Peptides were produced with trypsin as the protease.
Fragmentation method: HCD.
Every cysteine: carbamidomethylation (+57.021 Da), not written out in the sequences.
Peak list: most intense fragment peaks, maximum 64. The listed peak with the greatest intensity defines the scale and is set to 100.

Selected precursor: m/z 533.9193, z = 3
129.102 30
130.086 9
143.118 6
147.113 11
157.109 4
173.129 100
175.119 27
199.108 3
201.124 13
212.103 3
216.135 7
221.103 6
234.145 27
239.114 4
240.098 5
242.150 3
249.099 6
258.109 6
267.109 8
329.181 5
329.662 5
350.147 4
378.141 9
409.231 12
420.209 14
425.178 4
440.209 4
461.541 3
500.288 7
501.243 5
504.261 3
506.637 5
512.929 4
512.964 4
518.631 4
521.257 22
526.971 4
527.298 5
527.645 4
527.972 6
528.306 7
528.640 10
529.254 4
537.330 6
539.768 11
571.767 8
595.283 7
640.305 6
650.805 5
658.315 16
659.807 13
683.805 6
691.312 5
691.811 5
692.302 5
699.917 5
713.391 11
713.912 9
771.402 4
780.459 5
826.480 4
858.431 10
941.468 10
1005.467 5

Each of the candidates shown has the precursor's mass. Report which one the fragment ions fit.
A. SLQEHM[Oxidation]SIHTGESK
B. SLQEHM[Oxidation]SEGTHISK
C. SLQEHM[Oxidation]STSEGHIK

A (SLQEHM[Oxidation]SIHTGESK). A count of matched b and y ions gives 14 for A, 10 for B and 8 for C.

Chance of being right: 99%
Peak identities:
129.102: y1-H2O
130.086: y1-NH3
147.113: y1
173.129: a2
201.124: b2
216.135: y2-H2O
221.103: int. HT-H2O
234.145: y2
239.114: int. HT
240.098: int. QE-H2O
242.150: int. LQ
249.099: int. EH-H2O
258.109: int. QE
267.109: int. EH
329.181: b3
329.662: y6(2+)
420.209: y4
425.178: int. HTGE
521.257: y5
539.768: y10-CH4SO(2+)
571.767: y10(2+)
595.283: b5
640.305: y6-H2O
658.315: y6
683.805: b12(2+)
691.312: y12-H2O(2+)
691.811: y12-NH3(2+)
771.402: y7
858.431: y8
941.468: y9-CH4SO
1005.467: y9